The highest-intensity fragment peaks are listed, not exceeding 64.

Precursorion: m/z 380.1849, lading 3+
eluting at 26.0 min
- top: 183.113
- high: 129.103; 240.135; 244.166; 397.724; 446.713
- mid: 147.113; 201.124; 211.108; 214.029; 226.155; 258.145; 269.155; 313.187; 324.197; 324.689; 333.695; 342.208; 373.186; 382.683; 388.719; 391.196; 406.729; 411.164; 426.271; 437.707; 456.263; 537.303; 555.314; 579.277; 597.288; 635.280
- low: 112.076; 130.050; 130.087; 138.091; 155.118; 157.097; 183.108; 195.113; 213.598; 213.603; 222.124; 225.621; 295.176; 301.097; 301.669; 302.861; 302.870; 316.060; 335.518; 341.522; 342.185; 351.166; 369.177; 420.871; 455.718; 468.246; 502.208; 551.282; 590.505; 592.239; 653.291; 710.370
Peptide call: EVEKELS[+79.9663]PK
Match probability: 0.99
Other candidates: n/a
Chemical formula: C46H80N11O20P
Calculated mass: 1137.5319 Da
Share of listed intensity explained: 44%
Cleavages seen: 6 of 8
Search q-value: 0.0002
Source protein: Clavesin-2 (CLVS2, Q5SYC1)
Residues: 287-295
Neutral mass: 1137.533 Da
Order not fixed by the main ion series: E1-V2, E5-L6
Explained peaks:
- y1-H2O, 129.103
- y1-NH3, 130.087
- y1, 147.113
- y3-H3PO4^2, 157.097
- a2, 201.124
- b2-H2O, 211.108
- y2-H2O, 226.155
- y2, 244.166
- y3-H3PO4, 313.187
- y6-H3PO4^2, 342.208
- y6-NH3^2, 382.683
- y6^2, 391.196
- y7-H3PO4^2, 406.729
- y3, 411.164
- y4-H3PO4, 426.271
- y7-H2O^2, 446.713
- y7^2, 455.718
- y8-H3PO4^2, 456.263
- b4-H2O, 468.246
- y5-H3PO4, 555.314
- b5-H2O, 597.288
- y5-H2O, 635.280
- y5, 653.291
- b6-H2O, 710.370

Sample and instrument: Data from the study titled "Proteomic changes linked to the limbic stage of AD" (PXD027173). Sample: Homo sapiens. Sample details: material: brain tissue, entorhinal cortex; clinical group: Alzheimer's disease (Braak stage III-IV); extract: Fe(III)-IMAC phosphopeptide enrichment. Digestion of the proteins employed trypsin. The spectra come from Q Exactive HF, and fragmentation was by HCD.